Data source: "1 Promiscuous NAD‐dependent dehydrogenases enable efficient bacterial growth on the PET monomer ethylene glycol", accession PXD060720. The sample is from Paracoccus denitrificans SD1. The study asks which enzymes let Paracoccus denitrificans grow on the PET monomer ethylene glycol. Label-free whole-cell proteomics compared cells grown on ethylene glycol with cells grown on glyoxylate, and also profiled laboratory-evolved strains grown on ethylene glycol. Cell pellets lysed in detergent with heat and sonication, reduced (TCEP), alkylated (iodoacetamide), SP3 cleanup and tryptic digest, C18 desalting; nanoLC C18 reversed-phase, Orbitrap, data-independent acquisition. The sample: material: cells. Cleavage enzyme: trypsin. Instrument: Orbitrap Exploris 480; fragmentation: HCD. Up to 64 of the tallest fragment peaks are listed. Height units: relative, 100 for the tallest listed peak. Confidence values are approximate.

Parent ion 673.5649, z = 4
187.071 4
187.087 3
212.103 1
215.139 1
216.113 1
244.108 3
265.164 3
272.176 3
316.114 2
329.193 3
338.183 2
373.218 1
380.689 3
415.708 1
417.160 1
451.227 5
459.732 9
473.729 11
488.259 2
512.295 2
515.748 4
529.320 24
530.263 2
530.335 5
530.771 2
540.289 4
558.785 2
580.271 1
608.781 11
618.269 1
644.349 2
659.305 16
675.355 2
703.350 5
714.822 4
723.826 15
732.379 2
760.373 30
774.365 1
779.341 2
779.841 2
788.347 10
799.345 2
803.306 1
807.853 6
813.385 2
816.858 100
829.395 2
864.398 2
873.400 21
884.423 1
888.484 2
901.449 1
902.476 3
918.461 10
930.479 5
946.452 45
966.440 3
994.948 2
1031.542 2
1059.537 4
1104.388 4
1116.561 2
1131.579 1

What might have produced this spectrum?
TARPNYGWIGEETGEEAGEDPTRR, 99%

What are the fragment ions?
529.320 y4+
265.164 y4++
644.349 y5+ +D
415.708 y7++ +GE
901.449 y8+ +A
451.227 y8++
515.748 y9++ +E
580.271 y10++ +E
608.781 y11++ +G
659.305 y12++ +T
723.826 y13++ +E
788.347 y14++ +E
816.858 y15++ +G
873.400 y16++ +I
966.440 y17++ +W
994.948 y18++ +G
329.193 b3+ +TAR
540.289 b5+ +PN
703.350 b6+ +Y
760.373 b7+ +G
380.689 b7++
946.452 b8+ +W
473.729 b8++
1059.537 b9+ +I
1116.561 b10+ +G
558.785 b10++
512.295 y4-NH3+
813.385 y7-NH3+
884.423 y8-NH3+
714.822 y13-H2O++
779.341 y14-H2O++
779.841 y14-NH3++
807.853 y15-H2O++
864.398 y16-H2O++
675.355 a6+
732.379 a7+
918.461 a8+
1031.542 a9+
187.071 internal GE
212.103 internal PN
216.113 internal GW-CO
244.108 internal GW
316.114 internal GEE
417.160 internal GEET
618.269 internal PNYGW

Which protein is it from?
Inositol-1-monophosphatase (Pden_0707, A1AZX5), residues 58 to 81.

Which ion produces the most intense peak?
That's y15++ at m/z 816.858, in other words the last 15 residues (GEETGEEAGEDPTRR), charge 2+.

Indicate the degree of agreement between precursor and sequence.
Using the theoretical m/z of 673.5653, one obtains an error of -0.6 ppm.

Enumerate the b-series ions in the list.
b3, b5, b6, b7, b8, b9 and b10.